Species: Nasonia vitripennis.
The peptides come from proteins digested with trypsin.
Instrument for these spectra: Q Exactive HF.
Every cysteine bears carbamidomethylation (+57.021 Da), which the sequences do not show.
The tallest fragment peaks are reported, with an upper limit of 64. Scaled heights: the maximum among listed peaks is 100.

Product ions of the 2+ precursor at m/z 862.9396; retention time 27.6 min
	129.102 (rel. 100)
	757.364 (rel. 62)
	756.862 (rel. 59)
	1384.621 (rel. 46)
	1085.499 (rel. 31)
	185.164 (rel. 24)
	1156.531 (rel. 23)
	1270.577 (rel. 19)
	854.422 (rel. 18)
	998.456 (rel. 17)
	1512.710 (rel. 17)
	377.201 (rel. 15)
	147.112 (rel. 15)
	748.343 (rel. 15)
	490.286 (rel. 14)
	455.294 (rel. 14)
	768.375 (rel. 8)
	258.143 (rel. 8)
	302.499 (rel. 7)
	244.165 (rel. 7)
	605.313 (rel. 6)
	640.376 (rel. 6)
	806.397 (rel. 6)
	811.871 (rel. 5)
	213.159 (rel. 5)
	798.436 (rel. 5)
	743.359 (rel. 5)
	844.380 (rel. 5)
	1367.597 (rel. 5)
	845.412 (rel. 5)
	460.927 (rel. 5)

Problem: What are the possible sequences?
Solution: IVKNNASTEYDLTEK
Reliability: high

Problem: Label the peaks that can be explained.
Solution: y1-H2O (129.102), y1 (147.112), a2 (185.164), b2 (213.159), y2-H2O (258.143), y3 (377.201), b4 (455.294), y4 (490.286), y5 (605.313), b6 (640.376), y13-NH3^2+ (748.343), y13^2+ (756.862), y13^2+ isotope (757.364), y6 (768.375), y14^2+ (806.397), precursor-NH3^2+ (854.422), y8 (998.456), y9 (1085.499), y10 (1156.531), y11 (1270.577), y12-NH3 (1367.597), y12 (1384.621), y13 (1512.710)

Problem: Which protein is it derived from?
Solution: 60S ribosomal protein L3 (A0A7M7HF12), residues 285 to 299.